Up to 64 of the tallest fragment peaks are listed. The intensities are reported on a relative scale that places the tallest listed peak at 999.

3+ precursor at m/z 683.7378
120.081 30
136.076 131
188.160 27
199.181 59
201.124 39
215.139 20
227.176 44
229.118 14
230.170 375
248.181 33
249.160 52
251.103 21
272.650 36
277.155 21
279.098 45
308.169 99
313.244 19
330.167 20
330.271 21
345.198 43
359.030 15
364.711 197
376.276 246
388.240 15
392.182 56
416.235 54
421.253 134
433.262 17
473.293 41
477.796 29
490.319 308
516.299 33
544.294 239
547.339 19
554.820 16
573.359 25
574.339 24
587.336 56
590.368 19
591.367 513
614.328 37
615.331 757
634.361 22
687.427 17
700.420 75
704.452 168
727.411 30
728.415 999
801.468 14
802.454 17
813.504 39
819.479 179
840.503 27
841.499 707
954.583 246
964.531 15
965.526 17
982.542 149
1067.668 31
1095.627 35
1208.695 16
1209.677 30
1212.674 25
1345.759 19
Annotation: 376.276 y1, 490.319 y2, 591.367 y3, 704.452 y4, 819.479 y5, 982.542 y6, 1095.627 y7, 345.198 b1, 416.235 b2, 544.294 b3, 615.331 b4, 728.415 b5, 841.499 b6, 954.583 b7, 1067.668 b8, 1345.759 b10, 473.293 y2-17, 573.359 y3-18, 574.339 y3-17, 687.427 y4-17, 801.468 y5-18, 802.454 y5-17, 964.531 y6-18, 388.240 a2, 516.299 a3, 587.336 a4, 700.420 a5, 813.504 a6, 199.181 internal LL-28, 201.124 internal DI-28, 215.139 internal IT, 227.176 internal LL, 229.118 internal DI, 249.160 internal LY-28, 251.103 internal YD-28, 277.155 internal LY, 279.098 internal YD, 330.167 internal DIT, 392.182 internal LYD, 136.076 immonium Y, 230.170 whole tag, 965.526 y6-18 13C
Peptide call: (+229.16)-DAQALLLLYDITNK(+229.16), 0.99
Mods: a TMT 6/10/11-plex tag on the N-terminus and a TMT 6/10/11-plex tag on K14
Precursor mass error: -0.4 ppm
Share of listed intensity explained: 87%
Bonds covered: 13 of 13
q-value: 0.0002
Species: Homo sapiens
Measured neutral mass: 2048.192 Da
Stretches of unproven order: none

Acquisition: The analysed material came from Homo sapiens. Sample conditions: material: lung tissue; clinical group: never-smoker lung adenocarcinoma without EGFR or ALK alteration; extract: tryptic peptides, high-pH reversed-phase fraction, global proteome; fraction: 17. Digestion protease: trypsin. MS/MS on Q Exactive, fragmentation by HCD.